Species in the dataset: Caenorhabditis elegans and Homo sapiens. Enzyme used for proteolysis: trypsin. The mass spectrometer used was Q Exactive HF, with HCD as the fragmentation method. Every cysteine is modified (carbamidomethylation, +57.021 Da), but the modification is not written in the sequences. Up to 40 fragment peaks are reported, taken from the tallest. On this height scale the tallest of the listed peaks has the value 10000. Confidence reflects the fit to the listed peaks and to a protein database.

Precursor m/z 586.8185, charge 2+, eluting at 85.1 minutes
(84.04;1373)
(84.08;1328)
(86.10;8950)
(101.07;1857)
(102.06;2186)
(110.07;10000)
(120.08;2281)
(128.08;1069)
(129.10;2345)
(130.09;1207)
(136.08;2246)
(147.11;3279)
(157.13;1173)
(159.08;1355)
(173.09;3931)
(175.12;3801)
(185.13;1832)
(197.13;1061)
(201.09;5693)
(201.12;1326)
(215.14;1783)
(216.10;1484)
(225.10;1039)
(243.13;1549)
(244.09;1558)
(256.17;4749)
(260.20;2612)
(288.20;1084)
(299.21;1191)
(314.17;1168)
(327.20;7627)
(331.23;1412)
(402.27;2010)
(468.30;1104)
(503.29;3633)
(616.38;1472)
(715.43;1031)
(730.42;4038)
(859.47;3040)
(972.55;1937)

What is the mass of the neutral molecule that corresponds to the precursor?
1171.622 Da; that is (m/z − 1.00728) times 2.

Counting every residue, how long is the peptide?
Length: 10 residues.

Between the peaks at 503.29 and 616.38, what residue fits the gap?
That is a gap of 113.09, so it matches leucine or isoleucine (L/I) (residue mass 113.08).

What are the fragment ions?
E-H2O immonium = 84.04, L/I immonium = 86.10, Q immonium = 101.07, E immonium = 102.06, a2+ = 173.09, y1+ = 175.12, b2+ = 201.09, y2+ = 288.20, b3+ = 314.17, y4+ = 503.29, y5+ = 616.38, y6+ = 730.42, y7+ = 859.47, y8+ = 972.55

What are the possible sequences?
AELENLSQLR
ID confidence: almost certain

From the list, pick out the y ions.
y1, y2, y4, y5, y6, y7 and y8.

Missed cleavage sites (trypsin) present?
The peptide contains none.